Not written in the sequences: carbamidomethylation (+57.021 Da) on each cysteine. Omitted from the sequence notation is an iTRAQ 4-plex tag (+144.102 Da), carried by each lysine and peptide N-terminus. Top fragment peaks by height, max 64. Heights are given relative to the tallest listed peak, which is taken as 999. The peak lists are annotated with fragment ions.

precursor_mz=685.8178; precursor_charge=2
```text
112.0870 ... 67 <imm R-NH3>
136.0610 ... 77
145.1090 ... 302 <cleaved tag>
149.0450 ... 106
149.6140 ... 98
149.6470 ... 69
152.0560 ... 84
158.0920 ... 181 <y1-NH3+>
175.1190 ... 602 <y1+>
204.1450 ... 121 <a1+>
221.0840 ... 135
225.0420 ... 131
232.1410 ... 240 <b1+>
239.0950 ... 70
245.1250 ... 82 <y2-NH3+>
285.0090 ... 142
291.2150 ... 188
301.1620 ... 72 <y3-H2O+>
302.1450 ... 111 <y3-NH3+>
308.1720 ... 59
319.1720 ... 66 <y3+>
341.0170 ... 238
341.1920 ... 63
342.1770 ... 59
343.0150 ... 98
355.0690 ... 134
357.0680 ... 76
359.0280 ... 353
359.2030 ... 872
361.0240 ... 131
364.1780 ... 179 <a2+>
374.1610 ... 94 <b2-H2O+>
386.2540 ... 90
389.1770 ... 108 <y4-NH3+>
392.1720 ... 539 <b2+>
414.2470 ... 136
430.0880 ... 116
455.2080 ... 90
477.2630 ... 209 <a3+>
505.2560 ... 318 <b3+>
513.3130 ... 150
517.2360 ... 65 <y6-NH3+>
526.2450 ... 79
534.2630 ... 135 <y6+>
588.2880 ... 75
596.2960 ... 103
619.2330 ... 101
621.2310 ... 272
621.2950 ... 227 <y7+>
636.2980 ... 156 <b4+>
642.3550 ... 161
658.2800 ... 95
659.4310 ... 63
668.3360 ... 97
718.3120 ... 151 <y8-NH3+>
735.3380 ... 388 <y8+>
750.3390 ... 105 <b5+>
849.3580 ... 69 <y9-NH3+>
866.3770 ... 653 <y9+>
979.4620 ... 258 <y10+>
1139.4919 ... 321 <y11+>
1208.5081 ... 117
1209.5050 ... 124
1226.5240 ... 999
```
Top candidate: SCIMNSGASGSR
Estimated confidence: 0.99
Molecular formula: C49[13C]3H91N18[15N]O20S2; Calculated mass: 1369.6200 Da; Matched intensity: 49%; Backbone bonds with an ion: 8 of 11; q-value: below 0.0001; Precursor neutral mass: 1369.621 Da; Residues the ladder does not order: G7-S9, G10-S11

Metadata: Material from Mus musculus was analysed. Sample conditions: material: sperm; itraq mix: Cmtm4 knockout and wild type. Digestion protease: trypsin. The spectra were recorded on Q Exactive.